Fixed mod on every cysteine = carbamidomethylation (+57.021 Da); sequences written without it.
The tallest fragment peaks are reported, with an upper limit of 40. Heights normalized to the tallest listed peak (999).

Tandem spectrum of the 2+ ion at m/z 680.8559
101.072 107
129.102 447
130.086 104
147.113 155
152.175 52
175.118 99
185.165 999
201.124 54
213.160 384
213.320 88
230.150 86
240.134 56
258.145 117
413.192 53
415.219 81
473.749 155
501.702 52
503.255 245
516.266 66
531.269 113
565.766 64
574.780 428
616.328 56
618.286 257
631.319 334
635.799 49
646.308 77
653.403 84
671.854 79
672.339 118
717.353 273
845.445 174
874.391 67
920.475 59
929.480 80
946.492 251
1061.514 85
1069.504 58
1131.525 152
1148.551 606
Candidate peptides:
#1 VLSDTKVDNNQK 0.99
PTMs: none; Chemical formula: C56H97N17O22; Calculated monoisotopic mass: 1359.6994 Da; Bond coverage: 9 of 11; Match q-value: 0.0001; Protein match: ATP-binding cassette sub-family C member 3 (Abcc3, B2RX12); Location: 1168-1179; Organism: Mus musculus; Observed mass: 1359.697 Da; Residues the ladder does not order: N9-Q11
Marked peaks: {"101.072": "imm. Q", "129.102": "y1-H2O+", "130.086": "y1-NH3+", "147.113": "y1+", "185.165": "a2+", "201.124": "LS internal", "213.160": "b2+", "230.150": "TK internal", "258.145": "y2-NH3+", "415.219": "b4+", "473.749": "y8++", "503.255": "y4+", "516.266": "b5+", "531.269": "y9++", "574.780": "y10++", "618.286": "y5+", "631.319": "y11++", "671.854": "prec-H2O++", "672.339": "prec-NH3++", "717.353": "y6+", "845.445": "y7+", "929.480": "y8-NH3+", "946.492": "y8+", "1061.514": "y9+", "1069.504": "b10-NH3+", "1131.525": "y10-NH3+", "1148.551": "y10+"}

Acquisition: Species sampled: Mus musculus. Conditions of this sample: genotype: wild type; material: spleen; extract: integral membrane fraction (carbonate-extracted); time: adult. The proteins were cleaved with trypsin.